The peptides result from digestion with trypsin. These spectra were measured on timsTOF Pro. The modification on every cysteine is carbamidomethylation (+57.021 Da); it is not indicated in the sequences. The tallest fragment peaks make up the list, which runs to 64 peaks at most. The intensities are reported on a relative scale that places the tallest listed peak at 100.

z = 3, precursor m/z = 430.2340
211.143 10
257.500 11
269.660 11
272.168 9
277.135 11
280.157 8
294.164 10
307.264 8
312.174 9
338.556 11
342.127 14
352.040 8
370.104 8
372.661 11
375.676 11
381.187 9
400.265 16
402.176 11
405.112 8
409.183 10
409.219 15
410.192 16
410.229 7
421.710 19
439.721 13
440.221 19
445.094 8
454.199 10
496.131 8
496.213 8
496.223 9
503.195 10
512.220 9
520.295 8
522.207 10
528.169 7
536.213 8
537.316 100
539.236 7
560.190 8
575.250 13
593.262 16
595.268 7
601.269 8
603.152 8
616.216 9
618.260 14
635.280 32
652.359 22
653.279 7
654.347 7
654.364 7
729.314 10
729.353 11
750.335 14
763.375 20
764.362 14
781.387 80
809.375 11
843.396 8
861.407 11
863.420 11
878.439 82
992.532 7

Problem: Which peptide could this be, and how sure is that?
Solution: PISLPEDHRPK
Probability: 99%

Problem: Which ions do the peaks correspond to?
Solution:
y4	537.32
y7	878.44
y6	781.39
int PEDHR	635.28
y5	652.36
y6-H2O	763.38
y3	400.27
int PED	342.13
y6-NH3	764.36
y7(2+)	439.72
y7-NH3	861.41
b2	211.14
int HR	294.16
b3-H2O	280.16
y4-NH3	520.30

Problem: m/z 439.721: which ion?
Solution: You are looking at y7(2+) at m/z 439.721, which corresponds to the last 7 residues (PEDHRPK), charge 2+.

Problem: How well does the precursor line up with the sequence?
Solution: Calc. m/z 430.2385, error -10.4 ppm.